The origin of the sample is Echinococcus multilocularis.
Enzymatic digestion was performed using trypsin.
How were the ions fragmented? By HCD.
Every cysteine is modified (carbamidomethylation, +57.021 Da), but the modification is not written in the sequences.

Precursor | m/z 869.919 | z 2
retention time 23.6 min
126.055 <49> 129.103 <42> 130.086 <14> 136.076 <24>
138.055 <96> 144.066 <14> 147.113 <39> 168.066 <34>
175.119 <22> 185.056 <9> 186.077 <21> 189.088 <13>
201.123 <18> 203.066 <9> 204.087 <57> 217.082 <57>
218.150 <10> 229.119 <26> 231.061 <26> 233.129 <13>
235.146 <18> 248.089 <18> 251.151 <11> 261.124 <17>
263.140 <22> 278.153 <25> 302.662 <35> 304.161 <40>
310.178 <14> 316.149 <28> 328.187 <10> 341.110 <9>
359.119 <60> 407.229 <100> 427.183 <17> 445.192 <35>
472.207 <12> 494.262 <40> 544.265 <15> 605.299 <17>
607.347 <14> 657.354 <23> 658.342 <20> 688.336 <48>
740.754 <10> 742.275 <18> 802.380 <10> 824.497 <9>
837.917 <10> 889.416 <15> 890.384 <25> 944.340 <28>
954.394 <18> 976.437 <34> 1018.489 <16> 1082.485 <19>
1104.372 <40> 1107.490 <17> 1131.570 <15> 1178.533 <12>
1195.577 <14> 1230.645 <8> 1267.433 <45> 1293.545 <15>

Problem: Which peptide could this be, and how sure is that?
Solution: SEVEVLKSDM[+15.9949]PTEMK
How sure: very strong, 99%

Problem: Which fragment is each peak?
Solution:
147.11 → y1+
278.15 → y2+
605.30 → y5+
954.39 → y8+
1082.49 → y9+
1195.58 → y10+
217.08 → b2+
316.15 → b3+
445.19 → b4+
544.27 → b5+
657.35 → b6+
494.26 → b9++
129.10 → y1-H2O+
130.09 → y1-NH3+
261.12 → y2-NH3+
1018.49 → y9-CH4SO+
1131.57 → y10-CH4SO+
1178.53 → y10-NH3+
1230.65 → y11-CH4SO+
427.18 → b4-H2O+
189.09 → a2+
837.92 → parent-CH4SO++
310.18 → internal-VEV-H2O
328.19 → internal-VEV
Probably mixed in: GMGSLDAMSSNPSSQNR (2+, m/z 869.88): y1+ 175.12, y6+ 688.34, y7+ 802.38, y8+ 889.42, y10+ 1107.49, y12+ 1293.55